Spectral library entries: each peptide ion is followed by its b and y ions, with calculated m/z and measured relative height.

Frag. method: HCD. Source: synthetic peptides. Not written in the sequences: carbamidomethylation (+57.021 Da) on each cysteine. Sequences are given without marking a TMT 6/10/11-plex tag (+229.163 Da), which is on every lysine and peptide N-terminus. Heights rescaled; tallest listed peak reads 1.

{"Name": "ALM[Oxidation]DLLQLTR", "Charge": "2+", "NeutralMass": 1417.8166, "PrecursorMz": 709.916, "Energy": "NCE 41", "mz_array": [175.119, 276.167, 301.207, 389.251, 414.291, 517.309, 561.327, 630.393, 676.354, 743.477, 789.438, 858.504, 902.522, 1030.580], "intensity_array": [0.75, 0.13, 0.86, 0.12, 0.37, 0.10, 0.03, 0.12, 0.29, 1.00, 0.15, 0.21, 0.08, 0.03], "ion": ["y_1", "y_2", "b_1", "y_3", "b_2", "y_4", "b_3", "y_5", "b_4", "y_6", "b_5", "y_7", "b_6", "b_7"]}

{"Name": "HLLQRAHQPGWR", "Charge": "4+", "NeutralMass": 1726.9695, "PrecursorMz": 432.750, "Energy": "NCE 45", "mz_array": [175.119, 184.118, 240.660, 258.140, 361.198, 367.229, 418.220, 439.282, 474.801, 480.313, 515.273, 543.330, 593.397, 607.359, 643.331, 721.456, 851.427, 948.594], "intensity_array": [0.74, 0.13, 0.01, 0.01, 0.08, 1.00, 0.38, 0.25, 0.03, 0.41, 0.49, 0.04, 0.19, 0.01, 0.02, 0.10, 0.02, 0.03], "ion": ["y_1", "b_1^2+", "b_2^2+", "y_4^2+", "y_2", "b_1", "y_3", "b_5^2+", "b_6^2+", "b_2", "y_4", "b_7^2+", "b_3", "b_8^2+", "y_5", "b_4", "y_7", "b_6"]}

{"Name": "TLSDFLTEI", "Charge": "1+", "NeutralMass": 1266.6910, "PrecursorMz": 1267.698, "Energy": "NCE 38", "mz_array": [331.218, 444.302, 531.334, 646.361, 793.429, 906.513, 1007.561, 1136.604], "intensity_array": [0.29, 0.16, 0.10, 1.00, 0.28, 0.11, 0.03, 0.02], "ion": ["b_1", "b_2", "b_3", "b_4", "b_5", "b_6", "b_7", "b_8"]}

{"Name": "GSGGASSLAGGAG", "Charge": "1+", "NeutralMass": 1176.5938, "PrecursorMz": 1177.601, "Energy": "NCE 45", "mz_array": [147.076, 204.098, 287.192, 374.224, 431.245, 488.267, 559.304, 646.336, 733.368, 846.452, 917.489], "intensity_array": [0.05, 0.02, 0.53, 0.41, 0.48, 1.00, 0.72, 0.68, 0.34, 0.05, 0.02], "ion": ["y_2", "y_3", "b_1", "b_2", "b_3", "b_4", "b_5", "b_6", "b_7", "b_8", "b_9"]}

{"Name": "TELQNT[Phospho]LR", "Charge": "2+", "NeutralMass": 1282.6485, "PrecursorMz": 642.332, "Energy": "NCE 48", "mz_array": [175.119, 288.203, 331.218, 460.260, 573.345, 701.403, 815.446], "intensity_array": [0.92, 0.46, 0.29, 1.00, 0.46, 0.25, 0.14], "ion": ["y_1", "y_2", "b_1", "b_2", "b_3", "b_4", "b_5"]}

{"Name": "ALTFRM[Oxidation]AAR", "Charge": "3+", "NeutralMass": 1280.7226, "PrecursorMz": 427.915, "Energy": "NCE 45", "mz_array": [175.119, 246.156, 301.207, 317.193, 384.203, 409.758, 414.291, 515.339, 662.407], "intensity_array": [1.00, 0.16, 0.92, 0.35, 0.02, 0.13, 0.65, 0.45, 0.12], "ion": ["y_1", "y_2", "b_1", "y_3", "y_6^2+", "b_5^2+", "b_2", "b_3", "b_4"]}

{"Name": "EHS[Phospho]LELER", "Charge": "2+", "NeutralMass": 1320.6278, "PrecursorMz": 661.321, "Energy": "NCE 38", "mz_array": [175.119, 304.162, 359.213, 417.246, 453.202, 496.272, 546.288, 659.372, 905.397], "intensity_array": [1.00, 0.10, 0.55, 0.37, 0.07, 0.18, 0.09, 0.18, 0.02], "ion": ["y_1", "y_2", "b_1", "y_3", "b_5^2+", "b_2", "y_4", "y_5", "b_5"]}

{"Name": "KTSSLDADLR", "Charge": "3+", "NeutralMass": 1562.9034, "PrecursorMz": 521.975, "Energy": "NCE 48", "mz_array": [175.119, 288.203, 294.218, 344.742, 388.258, 431.774, 474.267, 488.316, 545.829, 581.348, 587.428, 638.861], "intensity_array": [0.42, 1.00, 0.03, 0.03, 0.05, 0.09, 0.04, 0.03, 0.20, 0.01, 0.01, 0.04], "ion": ["y_1", "y_2", "b_1^2+", "b_2^2+", "b_3^2+", "b_4^2+", "y_4", "b_5^2+", "b_6^2+", "b_7^2+", "b_1", "b_8^2+"]}

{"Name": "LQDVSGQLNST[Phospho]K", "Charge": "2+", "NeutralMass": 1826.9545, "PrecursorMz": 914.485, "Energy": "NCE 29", "mz_array": [343.254, 376.276, 471.313, 586.340, 644.322, 685.408, 758.365, 772.440, 829.462, 871.449, 957.520, 1056.529, 1070.604, 1143.561, 1184.647, 1242.629, 1271.679], "intensity_array": [0.32, 1.00, 0.23, 0.84, 0.04, 0.32, 0.06, 0.17, 0.08, 0.06, 0.21, 0.06, 0.15, 0.09, 0.18, 0.11, 0.09], "ion": ["b_1", "y_1", "b_2", "b_3", "y_3", "b_4", "y_4", "b_5", "b_6", "y_5", "b_7", "y_7", "b_8", "y_8", "b_9", "y_9", "b_10"]}